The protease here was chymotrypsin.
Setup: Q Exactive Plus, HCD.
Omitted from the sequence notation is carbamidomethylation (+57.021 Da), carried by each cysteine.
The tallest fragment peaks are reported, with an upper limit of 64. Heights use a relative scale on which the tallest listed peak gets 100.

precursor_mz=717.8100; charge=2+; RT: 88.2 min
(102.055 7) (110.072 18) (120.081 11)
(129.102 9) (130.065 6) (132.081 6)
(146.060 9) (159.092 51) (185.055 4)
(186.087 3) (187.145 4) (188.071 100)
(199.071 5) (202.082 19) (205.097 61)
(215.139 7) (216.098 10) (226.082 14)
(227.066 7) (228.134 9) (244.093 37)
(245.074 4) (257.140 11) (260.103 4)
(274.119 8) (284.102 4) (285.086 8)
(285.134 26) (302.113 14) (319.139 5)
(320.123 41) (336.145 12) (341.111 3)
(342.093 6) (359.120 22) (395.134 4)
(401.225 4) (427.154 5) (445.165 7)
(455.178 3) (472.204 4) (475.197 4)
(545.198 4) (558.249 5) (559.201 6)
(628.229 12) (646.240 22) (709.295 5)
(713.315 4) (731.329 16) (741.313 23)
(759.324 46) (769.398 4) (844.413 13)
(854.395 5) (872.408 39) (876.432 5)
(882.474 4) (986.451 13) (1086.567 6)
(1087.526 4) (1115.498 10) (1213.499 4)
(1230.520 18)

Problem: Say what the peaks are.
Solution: [(205.097, "y1 +W"), (320.123, "y2 +N[Deamidated]"), (285.134, "b2 +HF"), (445.165, "b3 +C"), (646.240, "b6 +GGS"), (759.324, "b7 +L"), (872.408, "b8 +I"), (986.451, "b9 +N"), (1115.498, "b10 +E"), (558.249, "b10²⁺"), (1230.520, "b11 +N[Deamidated]"), (302.113, "y2-H2O"), (545.198, "y4-H2O"), (427.154, "b3-H2O"), (628.229, "b6-H2O"), (741.313, "b7-H2O"), (854.395, "b8-H2O"), (1213.499, "b11-NH3"), (257.140, "a2"), (731.329, "a7"), (844.413, "a8"), (709.295, "p-NH3²⁺"), (202.082, "int. GGS"), (216.098, "int. NE-CO"), (226.082, "int. NE-H2O"), (227.066, "int. EN[Deamidated]-H2O"), (228.134, "int. IN"), (244.093, "int. NE"), (245.074, "int. EN[Deamidated]"), (341.111, "int. NEN[Deamidated]-H2O"), (359.120, "int. NEN[Deamidated]"), (472.204, "int. INEN[Deamidated]"), (102.055, "imm E"), (110.072, "imm H"), (120.081, "imm F"), (159.092, "imm W")]

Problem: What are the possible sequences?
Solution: HFCGGSLINEN[Deamidated]W (99%)